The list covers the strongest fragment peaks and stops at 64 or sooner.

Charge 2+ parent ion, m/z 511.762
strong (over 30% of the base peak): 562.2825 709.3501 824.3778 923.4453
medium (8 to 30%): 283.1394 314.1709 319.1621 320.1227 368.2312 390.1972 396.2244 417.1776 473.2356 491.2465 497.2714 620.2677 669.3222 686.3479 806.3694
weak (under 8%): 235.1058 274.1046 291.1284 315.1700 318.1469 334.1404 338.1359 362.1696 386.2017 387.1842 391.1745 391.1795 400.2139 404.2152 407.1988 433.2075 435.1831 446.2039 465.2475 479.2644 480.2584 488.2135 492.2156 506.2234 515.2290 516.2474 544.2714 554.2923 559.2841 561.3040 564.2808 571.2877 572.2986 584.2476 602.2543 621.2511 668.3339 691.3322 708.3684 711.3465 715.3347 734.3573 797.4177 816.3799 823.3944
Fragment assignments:
319.1621 → y3 +N[Deamidated]GK
390.1972 → y4 +A
491.2465 → y5 +T
562.2825 → y6 +A
709.3501 → y7 +F
824.3778 → y8 +D
923.4453 → y9 +V
314.1709 → b3 +VVD
473.2356 → y5-H2O
544.2714 → y6-H2O
806.3694 → y8-H2O
686.3479 → b7-H2O
334.1404 → DFA internal
362.1696 → VDF internal
433.2075 → VDFA internal
Candidates, best first:
1. VVDFATAN[Deamidated]GK (probable)
Chemical formula: C45H71N11O16; Theoretical neutral mass: 1021.5080 Da; Intensity explained: 55%; From protein: Beta-xylanase (CHGG_00304, Q2HHK0); Residues: 143-152; Protein's organism: Chaetomium globosum

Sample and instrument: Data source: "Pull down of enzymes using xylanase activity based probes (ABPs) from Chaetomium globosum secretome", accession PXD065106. Sample species: Chaetomium globosum. Activity-based probe pull-down of xylanases from the secretome of Chaetomium globosum grown on arabinoxylan. Biotinylated probe 3-Bio was compared with a DMSO control to find arabinoxylan-specific xylanases by streptavidin enrichment and LC-MS/MS. Recorded for this sample: material: secretome; medium: Mandels medium with 10 g/L arabinoxylan; extract: streptavidin bead pull-down, tryptic digest. For digestion, trypsin was used. The data come from timsTOF HT.